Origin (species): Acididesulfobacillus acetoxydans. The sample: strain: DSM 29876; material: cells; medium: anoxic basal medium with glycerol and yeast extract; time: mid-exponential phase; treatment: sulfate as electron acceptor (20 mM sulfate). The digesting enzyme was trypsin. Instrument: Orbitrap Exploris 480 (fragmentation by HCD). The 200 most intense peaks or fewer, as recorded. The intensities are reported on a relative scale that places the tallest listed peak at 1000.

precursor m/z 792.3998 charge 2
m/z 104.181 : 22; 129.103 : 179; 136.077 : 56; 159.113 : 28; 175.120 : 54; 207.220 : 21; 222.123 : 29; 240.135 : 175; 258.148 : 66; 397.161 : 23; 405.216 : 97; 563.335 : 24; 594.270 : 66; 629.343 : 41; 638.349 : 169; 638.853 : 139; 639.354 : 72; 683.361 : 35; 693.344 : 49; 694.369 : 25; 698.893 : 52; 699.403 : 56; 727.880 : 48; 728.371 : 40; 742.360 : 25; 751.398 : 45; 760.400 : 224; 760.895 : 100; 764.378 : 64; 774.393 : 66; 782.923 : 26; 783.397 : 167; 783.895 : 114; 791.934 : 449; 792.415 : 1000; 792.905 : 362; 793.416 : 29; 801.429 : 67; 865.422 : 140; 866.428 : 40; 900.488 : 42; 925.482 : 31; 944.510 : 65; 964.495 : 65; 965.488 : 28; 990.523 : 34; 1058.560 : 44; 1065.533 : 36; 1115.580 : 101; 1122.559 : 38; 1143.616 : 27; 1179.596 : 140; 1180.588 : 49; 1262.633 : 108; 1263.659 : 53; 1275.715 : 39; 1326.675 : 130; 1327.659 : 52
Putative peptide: EKFGGTVTAVSM[Oxidation]GGAR
How sure: very strong, 99%
Modifications: oxidation on M12
Chemical formula: C66H110N20O23S
Calculated monoisotopic mass: 1582.7773 Da
Precursor mass error: +4.9 ppm
Matched intensity: 36%
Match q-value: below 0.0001
From protein: Electron transfer flavoprotein subunit beta (DEACI_0459, A0A8S0X370)
Protein's organism: Acididesulfobacillus acetoxydans
Measured neutral mass: 1582.785 Da
Residues whose order the peaks leave open: S11-A15
Interpreted peaks: 175.120 -> y1, 240.135 -> b2-H2O, 258.148 -> b2, 405.216 -> b3, 594.270 -> y6, 629.343 -> y7-CH4SO, 693.344 -> y7, 727.880 -> y15^2, 760.400 -> parent-CH4SO^2, 760.895 -> parent-CH4SO^2 13C, 764.378 -> y8, 783.397 -> parent-H2O^2, 783.895 -> parent-H2O^2 13C, 801.429 -> y9-CH4SO, 865.422 -> y9, 866.428 -> y9 13C, 964.495 -> y10, 990.523 -> b10, 1058.560 -> y12-CH4SO, 1065.533 -> y11, 1122.559 -> y12, 1179.596 -> y13, 1326.675 -> y14